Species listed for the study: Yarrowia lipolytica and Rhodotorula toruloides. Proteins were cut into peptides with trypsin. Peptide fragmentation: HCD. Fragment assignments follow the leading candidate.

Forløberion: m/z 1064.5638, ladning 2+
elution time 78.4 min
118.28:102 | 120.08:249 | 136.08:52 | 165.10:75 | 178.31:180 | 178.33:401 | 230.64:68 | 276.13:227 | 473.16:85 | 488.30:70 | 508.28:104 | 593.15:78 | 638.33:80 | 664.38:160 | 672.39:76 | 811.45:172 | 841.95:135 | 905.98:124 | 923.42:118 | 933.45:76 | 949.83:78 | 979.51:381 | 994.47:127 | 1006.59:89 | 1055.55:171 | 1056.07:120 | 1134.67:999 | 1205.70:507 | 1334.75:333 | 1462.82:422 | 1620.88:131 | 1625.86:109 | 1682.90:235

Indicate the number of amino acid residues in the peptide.
Residue count: 18.

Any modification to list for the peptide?
No reportable modification.

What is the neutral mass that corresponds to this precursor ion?
In daltons, 2127.113, from (m/z − 1.00728) × 2.

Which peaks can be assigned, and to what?
120.08 immonium F, 136.08 immonium Y, 276.13 int(FQ), 508.28 y4, 664.38 y5, 811.45 y6, 841.95 y14++, 905.98 y15++, 923.42 b8, 979.51 y16++, 994.47 b9, 1055.55 parent-H2O++, 1134.67 y9, 1205.70 y10, 1334.75 y11, 1462.82 y12, 1620.88 b14, 1625.86 y13, 1682.90 y14

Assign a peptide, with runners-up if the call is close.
{"GIFQGYQEAPLLFRPTYK": "secure"}

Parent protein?
phosphoinositide 5-phosphatase (RHTO0S_07e06986g, A0A061AZT8, Rhodotorula toruloides), residues 850 to 867 (shared; other genes: 2).

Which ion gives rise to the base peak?
At m/z 1134.67 the ion is y9, which denotes the last 9 residues (PLLFRPTYK), charge 1+.

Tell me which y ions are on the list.
y4, y5, y6, y9, y10, y11, y12, y13, y14, y15 and y16.

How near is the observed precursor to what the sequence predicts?
Calc. m/z 1064.5649, error -1.1 ppm.